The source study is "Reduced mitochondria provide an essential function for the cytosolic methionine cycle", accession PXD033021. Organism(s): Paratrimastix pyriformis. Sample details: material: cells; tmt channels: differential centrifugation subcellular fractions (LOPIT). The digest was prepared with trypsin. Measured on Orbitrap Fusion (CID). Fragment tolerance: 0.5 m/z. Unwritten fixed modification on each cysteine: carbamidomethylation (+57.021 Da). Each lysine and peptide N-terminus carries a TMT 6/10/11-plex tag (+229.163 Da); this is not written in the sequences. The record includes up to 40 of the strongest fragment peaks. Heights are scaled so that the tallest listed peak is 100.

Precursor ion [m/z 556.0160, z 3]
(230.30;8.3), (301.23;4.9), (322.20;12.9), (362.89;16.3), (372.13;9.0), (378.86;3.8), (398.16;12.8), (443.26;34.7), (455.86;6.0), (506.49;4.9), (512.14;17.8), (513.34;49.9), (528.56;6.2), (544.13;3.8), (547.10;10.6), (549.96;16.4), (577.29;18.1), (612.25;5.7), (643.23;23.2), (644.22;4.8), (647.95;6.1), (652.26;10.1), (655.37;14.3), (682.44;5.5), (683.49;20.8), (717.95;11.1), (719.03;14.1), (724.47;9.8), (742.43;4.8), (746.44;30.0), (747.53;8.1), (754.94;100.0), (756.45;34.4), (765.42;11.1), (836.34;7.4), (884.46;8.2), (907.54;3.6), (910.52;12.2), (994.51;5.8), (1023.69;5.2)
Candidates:
1. AAALVSAALRPIAGR [99%]
Mods: only the fixed ones | Theoretical neutral mass: 1665.0253 Da | Backbone bonds with an ion: 10 of 14 | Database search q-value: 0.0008 | Protein's organism: Paratrimastix pyriformis | Peptide ends: one end was not made by the enzyme
Fragment assignments:
b1	301.23
b2	372.13
y4-H2O or b7-H2O^2+	398.16
b3	443.26
y14^3+	455.86
y10^2+	506.49
y5	513.34
parent-H2O^3+	549.96
b10^2+	577.29
y12^2+	612.25
y13^2+	647.95
y6-NH3	652.26
b5	655.37
b12^2+	682.44
y14^2+	683.49
b13^2+	717.95
b6-H2O	724.47
b6	742.43
b14^2+	746.44
y7-NH3	765.42
b8	884.46
y9-NH3	907.54
y10-NH3	994.51